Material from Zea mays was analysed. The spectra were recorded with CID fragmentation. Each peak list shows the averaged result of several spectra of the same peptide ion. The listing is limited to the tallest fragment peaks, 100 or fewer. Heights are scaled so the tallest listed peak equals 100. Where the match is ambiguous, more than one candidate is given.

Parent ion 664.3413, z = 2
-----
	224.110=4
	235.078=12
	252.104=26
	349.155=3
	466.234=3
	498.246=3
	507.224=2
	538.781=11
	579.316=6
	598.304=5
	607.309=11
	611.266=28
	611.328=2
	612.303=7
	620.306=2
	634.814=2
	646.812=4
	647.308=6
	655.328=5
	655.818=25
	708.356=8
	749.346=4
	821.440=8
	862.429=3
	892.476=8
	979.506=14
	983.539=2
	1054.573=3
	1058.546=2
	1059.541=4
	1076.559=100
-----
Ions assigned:
466.234,y3 +YQR
579.316,y4 +I
708.356,y5 +E
821.440,y6 +L
892.476,y7 +A
979.506,y8 +S
1076.559,y9 +P
538.781,y9^2
607.309,y10^2 +H
252.104,b2 +NH
349.155,b3 +P
507.224,b5 +SA
620.306,b6 +L
749.346,b7 +E
862.429,b8 +I
1058.546,y9-18
1059.541,y9-17
598.304,y10-18^2
235.078,b2-17
224.110,a2
655.328,precursor-18^2
655.818,precursor-17^2
498.246,int(PSALE)
611.328,int(PSALEI)
Ranked matches:
* NHPSALEIYQR (confidence 99%)